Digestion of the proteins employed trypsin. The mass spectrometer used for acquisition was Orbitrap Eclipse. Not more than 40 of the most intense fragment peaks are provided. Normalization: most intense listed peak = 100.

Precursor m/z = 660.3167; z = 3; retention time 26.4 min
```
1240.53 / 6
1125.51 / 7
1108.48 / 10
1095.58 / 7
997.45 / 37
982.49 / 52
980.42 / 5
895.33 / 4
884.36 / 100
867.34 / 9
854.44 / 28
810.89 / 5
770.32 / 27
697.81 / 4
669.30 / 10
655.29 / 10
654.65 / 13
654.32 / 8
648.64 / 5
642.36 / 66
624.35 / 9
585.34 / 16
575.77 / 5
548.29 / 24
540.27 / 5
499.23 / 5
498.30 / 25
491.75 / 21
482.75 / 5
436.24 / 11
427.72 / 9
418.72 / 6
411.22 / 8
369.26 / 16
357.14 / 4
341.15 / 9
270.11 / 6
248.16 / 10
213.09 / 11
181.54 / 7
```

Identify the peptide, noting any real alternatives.
RVIESGPDQLNDN[Deamidated]EYTK
Conf.: 0.98

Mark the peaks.
mz,ion
248.16,y2
411.22,y3
540.27,y4
655.29,y5
770.32,y6
884.36,y7
997.45,y8
499.23,y8 2+
1125.51,y9
1240.53,y10
669.30,y11 2+
697.81,y12 2+
369.26,b3
498.30,b4
585.34,b5
642.36,b6
854.44,b8
427.72,b8 2+
982.49,b9
491.75,b9 2+
1095.58,b10
548.29,b10 2+
867.34,y7-NH3
980.42,y8-NH3
1108.48,y9-NH3
624.35,b6-H2O
418.72,b8-H2O 2+
482.75,b9-H2O 2+
654.32,prec-H2O 3+
654.65,prec-NH3 3+
213.09,int PD
270.11,int GPD
341.15,int PDQ
357.14,int SGPD

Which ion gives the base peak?
What appears at m/z 884.36 is y7, namely the last 7 residues (NDNEYTK), charge 1+.

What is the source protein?
[Pyruvate dehydrogenase [acetyl-transferring]]-phosphatase 1, mitochondrial (PDP1, Q9P0J1), residues 367 to 383.

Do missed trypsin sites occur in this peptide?
1 missed: after R1.